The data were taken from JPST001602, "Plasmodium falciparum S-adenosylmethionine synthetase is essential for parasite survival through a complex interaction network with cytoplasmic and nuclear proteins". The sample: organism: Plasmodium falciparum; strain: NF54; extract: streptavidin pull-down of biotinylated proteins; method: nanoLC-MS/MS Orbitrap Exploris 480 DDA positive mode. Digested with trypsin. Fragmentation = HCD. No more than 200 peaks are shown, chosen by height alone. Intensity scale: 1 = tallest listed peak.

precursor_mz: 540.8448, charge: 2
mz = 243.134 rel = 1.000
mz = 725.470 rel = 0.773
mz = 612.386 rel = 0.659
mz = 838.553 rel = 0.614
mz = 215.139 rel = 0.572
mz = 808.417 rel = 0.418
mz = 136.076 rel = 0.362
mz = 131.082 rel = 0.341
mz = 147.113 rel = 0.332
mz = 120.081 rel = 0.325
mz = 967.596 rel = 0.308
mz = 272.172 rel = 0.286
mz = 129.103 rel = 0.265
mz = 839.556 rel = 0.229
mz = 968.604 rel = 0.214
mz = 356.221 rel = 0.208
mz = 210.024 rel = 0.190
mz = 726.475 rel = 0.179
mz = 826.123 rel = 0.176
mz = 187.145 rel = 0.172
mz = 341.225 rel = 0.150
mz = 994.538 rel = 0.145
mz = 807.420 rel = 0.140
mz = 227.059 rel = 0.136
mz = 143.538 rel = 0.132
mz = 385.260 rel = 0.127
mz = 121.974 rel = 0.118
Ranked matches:
  IEILNLLPR: 0.99
Chemical formula: C50H89N13O13
Calculated mass: 1079.6703 Da
Matched intensity: 60%
Cleavages seen: 6 of 8
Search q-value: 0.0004
Precursor neutral mass: 1079.675 Da
Assigned peaks: 215.14 [a2]; 243.13 [b2]; 272.17 [y2]; 356.22 [b3]; 385.26 [y3]; 612.39 [y5]; 725.47 [y6]; 726.48 [y6 isotope]; 838.55 [y7]; 839.56 [y7 isotope]; 967.60 [y8]; 968.60 [y8 isotope]